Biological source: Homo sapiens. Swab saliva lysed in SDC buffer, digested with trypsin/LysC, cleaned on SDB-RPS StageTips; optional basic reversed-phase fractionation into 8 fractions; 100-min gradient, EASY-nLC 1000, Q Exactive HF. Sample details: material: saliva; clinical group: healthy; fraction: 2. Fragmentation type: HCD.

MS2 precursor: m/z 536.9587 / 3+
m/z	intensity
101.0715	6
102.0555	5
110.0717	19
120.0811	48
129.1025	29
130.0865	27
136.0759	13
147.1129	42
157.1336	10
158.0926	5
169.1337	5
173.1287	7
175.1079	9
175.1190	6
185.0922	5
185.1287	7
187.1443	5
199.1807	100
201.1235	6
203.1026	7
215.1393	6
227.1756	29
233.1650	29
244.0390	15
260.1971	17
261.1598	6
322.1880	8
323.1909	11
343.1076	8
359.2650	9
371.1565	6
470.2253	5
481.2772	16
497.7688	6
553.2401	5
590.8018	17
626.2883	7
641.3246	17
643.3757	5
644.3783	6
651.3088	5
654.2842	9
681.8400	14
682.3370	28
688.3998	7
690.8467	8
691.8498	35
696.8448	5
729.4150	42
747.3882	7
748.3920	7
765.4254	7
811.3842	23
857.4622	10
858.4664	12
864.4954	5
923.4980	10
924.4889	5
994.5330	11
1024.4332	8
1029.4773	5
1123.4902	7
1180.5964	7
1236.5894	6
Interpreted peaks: 199.1807 -> a2; 147.1129 -> y1; 729.4150 -> y7; 691.8498 -> y14(2+); 227.1756 -> b2; 129.1025 -> y1-18; 130.0865 -> y1-17; 110.0717 -> immonium H; 260.1971 -> y2; 590.8018 -> y12(2+); 641.3246 -> y13(2+); 994.5330 -> y10; 923.4980 -> y9; 175.1079 -> internal TT-28; 359.2650 -> y3; 203.1026 -> internal TT; 748.3920 -> y15(2+); 1180.5964 -> y12; 215.1393 -> internal LT; 497.7688 -> y10(2+); 371.1565 -> internal PSAD; 187.1443 -> internal LT-28; 102.0555 -> immonium E; 185.0922 -> internal PS; 470.2253 -> internal PSADV
Assignment: ILTTGEAGHPSADVLK
Conf.: 99%
Molecular formula: C70H117N19O24; Intensity explained: 54%; Cleavages seen: 10 of 15; Residues the ladder does not order: G5-E6, G8-H9, P10-D13